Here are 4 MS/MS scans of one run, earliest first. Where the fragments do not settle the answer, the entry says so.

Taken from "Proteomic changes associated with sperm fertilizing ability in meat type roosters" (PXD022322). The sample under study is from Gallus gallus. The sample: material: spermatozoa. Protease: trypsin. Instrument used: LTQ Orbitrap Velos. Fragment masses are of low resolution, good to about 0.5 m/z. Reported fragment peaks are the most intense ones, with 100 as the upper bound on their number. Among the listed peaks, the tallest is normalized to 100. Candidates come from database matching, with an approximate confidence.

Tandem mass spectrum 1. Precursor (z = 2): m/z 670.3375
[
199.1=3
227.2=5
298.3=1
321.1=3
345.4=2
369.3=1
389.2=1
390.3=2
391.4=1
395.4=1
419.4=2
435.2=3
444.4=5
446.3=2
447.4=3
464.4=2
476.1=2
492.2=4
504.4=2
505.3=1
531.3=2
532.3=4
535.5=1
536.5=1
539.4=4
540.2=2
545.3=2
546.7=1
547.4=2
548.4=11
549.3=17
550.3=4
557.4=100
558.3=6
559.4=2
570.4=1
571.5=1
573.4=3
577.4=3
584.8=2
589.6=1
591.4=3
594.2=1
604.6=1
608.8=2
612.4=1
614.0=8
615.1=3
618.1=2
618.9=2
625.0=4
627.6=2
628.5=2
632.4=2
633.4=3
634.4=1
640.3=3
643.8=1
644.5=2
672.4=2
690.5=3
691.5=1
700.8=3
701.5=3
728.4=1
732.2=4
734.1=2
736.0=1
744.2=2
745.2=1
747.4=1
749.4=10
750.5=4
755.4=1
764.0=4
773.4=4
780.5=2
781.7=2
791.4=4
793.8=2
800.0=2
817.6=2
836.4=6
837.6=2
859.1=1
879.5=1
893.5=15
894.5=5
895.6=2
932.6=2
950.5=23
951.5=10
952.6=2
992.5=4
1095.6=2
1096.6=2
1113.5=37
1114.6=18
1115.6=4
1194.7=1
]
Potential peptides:
  IIYGGSVTGGNC(pam)K: more likely than not
Assignments: 199.1: a_2; 227.2: b_2; 321.1: y_2; 435.2: y_3; 492.2: y_4; 504.4: b_5; 532.3: y_5-NH3; 548.4: y_11-H2O(2+); 549.3: y_5; 550.3: y_5+i; 557.4: y_11(2+); 573.4: b_6-H2O; 591.4: b_6; 633.4: y_6-NH3; 634.4: y_6-NH3+i; 690.5: b_7; 691.5: b_7+i; 749.4: y_7; 750.5: y_7+i; 773.4: b_8-H2O; 791.4: b_8; 836.4: y_8; 837.6: y_8+i; 893.5: y_9; 894.5: y_9+i; 950.5: y_10; 951.5: y_10+i; 1113.5: y_11; 1114.6: y_11+i

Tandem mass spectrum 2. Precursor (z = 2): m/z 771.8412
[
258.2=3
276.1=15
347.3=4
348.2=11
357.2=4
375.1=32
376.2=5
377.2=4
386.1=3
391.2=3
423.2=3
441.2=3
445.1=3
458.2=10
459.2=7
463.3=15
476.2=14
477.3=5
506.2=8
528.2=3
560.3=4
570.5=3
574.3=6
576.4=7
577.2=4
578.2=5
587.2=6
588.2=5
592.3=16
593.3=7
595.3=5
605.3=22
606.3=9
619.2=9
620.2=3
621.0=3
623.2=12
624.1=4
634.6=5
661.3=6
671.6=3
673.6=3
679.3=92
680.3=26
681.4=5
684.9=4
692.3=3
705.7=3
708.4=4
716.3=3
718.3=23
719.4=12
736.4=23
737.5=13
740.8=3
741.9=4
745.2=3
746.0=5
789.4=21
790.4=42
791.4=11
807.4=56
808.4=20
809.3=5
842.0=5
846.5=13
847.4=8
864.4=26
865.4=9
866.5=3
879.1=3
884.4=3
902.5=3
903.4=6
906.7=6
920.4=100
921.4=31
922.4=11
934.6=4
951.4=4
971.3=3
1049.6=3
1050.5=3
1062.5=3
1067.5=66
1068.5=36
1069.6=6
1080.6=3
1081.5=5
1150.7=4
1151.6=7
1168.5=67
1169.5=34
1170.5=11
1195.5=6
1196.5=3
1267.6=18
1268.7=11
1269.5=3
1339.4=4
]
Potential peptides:
  C(cam)N(deam)VTFLQSEDGSGK: almost certain
PTMs: carbamidomethylation on C1 and deamidation on N2
Precursor error: +0.7 ppm
Bond coverage: 9 of 13
Assignments: 258.2: b_2-H2O; 276.1: b_2; 348.2: y_4; 357.2: b_3-H2O; 375.1: b_3; 376.2: b_3+i; 458.2: b_4-H2O; 463.3: y_5; 476.2: b_4; 477.3: b_4+i; 574.3: y_6-H2O; 592.3: y_6; 593.3: y_6+i; 595.3: a_5; 605.3: b_5-H2O; 623.2: b_5; 624.1: b_5+i; 661.3: y_7-H2O; 679.3: y_7; 680.3: y_7+i; 718.3: b_6-H2O; 719.4: b_6-H2O+i; 736.4: b_6; 737.5: b_6+i; 789.4: y_8-H2O; 790.4: y_8-NH3; 791.4: y_8-NH3+i; 807.4: y_8; 808.4: y_8+i; 846.5: b_7-H2O; 864.4: b_7; 865.4: b_7+i; 903.4: y_9-NH3; 920.4: y_9; 921.4: y_9+i; 951.4: b_8; 1049.6: y_10-H2O; 1062.5: b_9-H2O; 1067.5: y_10; 1068.5: y_10+i; 1080.6: b_9; 1151.6: y_11-NH3; 1168.5: y_11; 1169.5: y_11+i; 1195.5: b_10; 1196.5: b_10+i; 1267.6: y_12; 1268.7: y_12+i

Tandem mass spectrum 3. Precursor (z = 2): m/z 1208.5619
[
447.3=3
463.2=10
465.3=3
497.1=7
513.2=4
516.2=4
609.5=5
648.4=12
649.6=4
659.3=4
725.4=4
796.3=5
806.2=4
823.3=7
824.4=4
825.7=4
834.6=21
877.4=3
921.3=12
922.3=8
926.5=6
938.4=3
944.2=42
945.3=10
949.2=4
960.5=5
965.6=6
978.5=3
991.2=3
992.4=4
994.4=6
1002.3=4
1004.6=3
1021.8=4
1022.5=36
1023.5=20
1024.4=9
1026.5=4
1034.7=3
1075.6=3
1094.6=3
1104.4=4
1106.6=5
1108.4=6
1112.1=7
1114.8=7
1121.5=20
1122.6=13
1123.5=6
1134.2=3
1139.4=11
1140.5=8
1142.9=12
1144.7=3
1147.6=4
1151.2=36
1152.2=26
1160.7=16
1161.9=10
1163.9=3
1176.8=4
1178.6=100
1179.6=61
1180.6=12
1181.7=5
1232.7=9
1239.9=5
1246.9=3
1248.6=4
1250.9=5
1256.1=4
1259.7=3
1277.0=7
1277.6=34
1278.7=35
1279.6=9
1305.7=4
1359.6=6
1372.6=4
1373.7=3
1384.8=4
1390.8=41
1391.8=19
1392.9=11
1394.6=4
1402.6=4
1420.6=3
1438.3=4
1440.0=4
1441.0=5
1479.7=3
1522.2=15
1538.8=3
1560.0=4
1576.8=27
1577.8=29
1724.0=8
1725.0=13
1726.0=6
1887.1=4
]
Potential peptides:
  DNNADYFWLVGVTSWGKGC(pam)GR: more likely than not
Assignments: 463.2: y_4; 513.2: b_5-NH3; 648.4: y_6; 649.6: y_6+i; 823.3: b_7-NH3; 824.4: b_7-NH3+i; 834.6: y_7; 921.3: y_8; 922.3: y_8+i; 944.2: y_16(2+); 1022.5: y_9; 1023.5: y_9+i; 1026.5: b_8; 1121.5: y_10 or b_9-H2O; 1139.4: b_9; 1140.5: b_9+i; 1151.2: y_20(2+); 1160.7: y_11-H2O; 1178.6: y_11; 1179.6: y_11+i; 1259.7: y_12-H2O; 1277.6: y_12; 1278.7: b_11-NH3; 1279.6: b_11-NH3+i; 1390.8: y_13; 1391.8: y_13+i; 1394.6: b_12; 1576.8: y_14; 1577.8: y_14+i; 1724.0: y_15; 1887.1: y_16

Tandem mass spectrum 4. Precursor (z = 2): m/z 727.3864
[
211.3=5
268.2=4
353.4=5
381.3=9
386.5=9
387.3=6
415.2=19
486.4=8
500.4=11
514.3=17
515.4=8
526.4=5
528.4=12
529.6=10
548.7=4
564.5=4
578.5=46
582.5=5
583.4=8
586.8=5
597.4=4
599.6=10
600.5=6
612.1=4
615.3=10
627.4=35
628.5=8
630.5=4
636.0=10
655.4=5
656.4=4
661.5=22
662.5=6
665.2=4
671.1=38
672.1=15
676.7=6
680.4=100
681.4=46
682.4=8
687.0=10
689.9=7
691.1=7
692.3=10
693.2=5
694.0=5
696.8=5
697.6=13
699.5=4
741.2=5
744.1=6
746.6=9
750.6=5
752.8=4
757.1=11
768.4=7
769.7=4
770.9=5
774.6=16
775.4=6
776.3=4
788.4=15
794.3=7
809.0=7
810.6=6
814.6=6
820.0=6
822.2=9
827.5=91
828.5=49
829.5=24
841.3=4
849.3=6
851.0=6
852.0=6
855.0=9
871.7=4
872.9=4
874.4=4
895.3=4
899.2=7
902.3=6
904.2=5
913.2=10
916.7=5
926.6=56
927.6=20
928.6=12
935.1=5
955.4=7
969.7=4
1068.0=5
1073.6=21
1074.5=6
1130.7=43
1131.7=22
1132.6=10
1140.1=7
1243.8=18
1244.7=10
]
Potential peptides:
  LPLGFVFPFSC(pam)R: more likely than not
Assignments: 211.3: b_2; 353.4: a_4; 381.3: b_4; 500.4: a_5; 528.4: b_5; 583.4: y_4; 627.4: b_6; 628.5: b_6+i; 671.1: y_11(2+); 680.4: y_5; 681.4: y_5+i; 774.6: b_7; 775.4: b_7+i; 827.5: y_6; 828.5: y_6+i; 871.7: b_8; 926.6: y_7; 927.6: y_7+i; 1073.6: y_8; 1074.5: y_8+i; 1130.7: y_9; 1131.7: y_9+i; 1243.8: y_10; 1244.7: y_10+i